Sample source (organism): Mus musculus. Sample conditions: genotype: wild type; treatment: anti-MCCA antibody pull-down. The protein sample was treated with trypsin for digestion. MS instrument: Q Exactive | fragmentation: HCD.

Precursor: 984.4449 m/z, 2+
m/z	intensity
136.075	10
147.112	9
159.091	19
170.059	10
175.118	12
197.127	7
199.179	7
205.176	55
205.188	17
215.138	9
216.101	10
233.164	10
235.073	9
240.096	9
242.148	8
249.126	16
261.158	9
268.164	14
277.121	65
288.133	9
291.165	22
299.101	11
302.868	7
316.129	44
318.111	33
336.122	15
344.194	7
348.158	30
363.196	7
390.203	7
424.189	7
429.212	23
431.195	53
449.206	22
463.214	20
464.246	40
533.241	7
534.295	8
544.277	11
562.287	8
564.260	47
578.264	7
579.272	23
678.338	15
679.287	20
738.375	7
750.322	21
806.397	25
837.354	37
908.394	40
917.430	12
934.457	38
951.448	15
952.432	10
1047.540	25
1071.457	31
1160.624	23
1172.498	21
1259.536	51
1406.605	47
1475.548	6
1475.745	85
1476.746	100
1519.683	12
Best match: LM[+31.9898]ATLFSTYASADTGDSGK - 0.90
Monoisotopic mass: 1966.8830 Da; Precursor mass error: -3.9 ppm; Backbone bonds with an ion: 15 of 18; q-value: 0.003; From protein: Myosin-6 (Myh6, Q02566); Residues: 617-635; Taxon: Mus musculus; Observed mass: 1966.875 Da; Residues whose order the peaks leave open: L1-M2, G15-D16, S17-G18
Fragment matches: 147.112 is y1 | 291.165 is y3 | 463.214 is y5 | 564.260 is y6 | 679.287 is y7 | 750.322 is y8 | 837.354 is y9 | 908.394 is y10 | 1071.457 is y11 | 1172.498 is y12 | 1259.536 is y13 | 1406.605 is y14 | 1519.683 is y15 | 277.121 is b2 | 348.158 is b3 | 449.206 is b4 | 562.287 is b5 | 431.195 is b4-H2O | 544.277 is b5-H2O | 249.126 is a2 | 534.295 is a5 | 197.127 is int TL-H2O | 215.138 is int TL | 233.164 is int LF-CO | 235.073 is int M[+31.9898]A | 261.158 is int LF | 318.111 is int M[+31.9898]AT-H2O | 336.122 is int M[+31.9898]AT | 136.075 is Y immonium